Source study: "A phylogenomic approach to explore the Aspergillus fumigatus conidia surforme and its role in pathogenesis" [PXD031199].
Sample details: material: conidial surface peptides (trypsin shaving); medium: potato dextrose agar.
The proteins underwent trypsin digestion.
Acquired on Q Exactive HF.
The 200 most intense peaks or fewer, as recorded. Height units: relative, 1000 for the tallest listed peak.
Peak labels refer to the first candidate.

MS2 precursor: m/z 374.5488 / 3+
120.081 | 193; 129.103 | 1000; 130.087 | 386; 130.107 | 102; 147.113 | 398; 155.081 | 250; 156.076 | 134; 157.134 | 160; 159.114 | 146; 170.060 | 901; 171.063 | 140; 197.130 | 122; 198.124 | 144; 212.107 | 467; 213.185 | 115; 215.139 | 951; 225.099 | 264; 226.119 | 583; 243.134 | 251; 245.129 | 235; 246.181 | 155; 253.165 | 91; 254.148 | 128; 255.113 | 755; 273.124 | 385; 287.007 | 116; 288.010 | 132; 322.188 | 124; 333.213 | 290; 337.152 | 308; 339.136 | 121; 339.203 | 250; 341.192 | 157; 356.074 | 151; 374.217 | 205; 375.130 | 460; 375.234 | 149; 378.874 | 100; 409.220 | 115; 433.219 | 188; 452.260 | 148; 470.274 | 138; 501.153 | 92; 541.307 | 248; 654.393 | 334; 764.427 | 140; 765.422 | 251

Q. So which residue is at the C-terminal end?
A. Lysine (K).

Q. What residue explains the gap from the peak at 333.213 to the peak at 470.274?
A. The step is 137.061; histidine (H) has residue mass 137.059 and matches it.

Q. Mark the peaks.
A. 129.103 -> y1-H2O, 130.087 -> y1-NH3, 130.107 -> y1-H2O isotope, 147.113 -> y1, 215.139 -> a2, 243.134 -> b2, 246.181 -> y2, 322.188 -> int LAH, 333.213 -> y3, 339.203 -> int PQL, 409.220 -> int LAHS, 452.260 -> y4-H2O, 470.274 -> y4, 541.307 -> y5, 654.393 -> y6, 765.422 -> y7-NH3

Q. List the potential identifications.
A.
1) IEPQLAHSVK	99%

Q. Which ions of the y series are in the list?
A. y1, y2, y3, y4, y5 and y6.

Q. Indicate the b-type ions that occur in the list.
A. b2.

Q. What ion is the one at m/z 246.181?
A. The annotation at m/z 246.181 is y2, which stands for the last 2 residues (VK), charge 1+.

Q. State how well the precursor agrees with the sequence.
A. Calculation gives m/z 374.5486, hence an error of +0.5 ppm.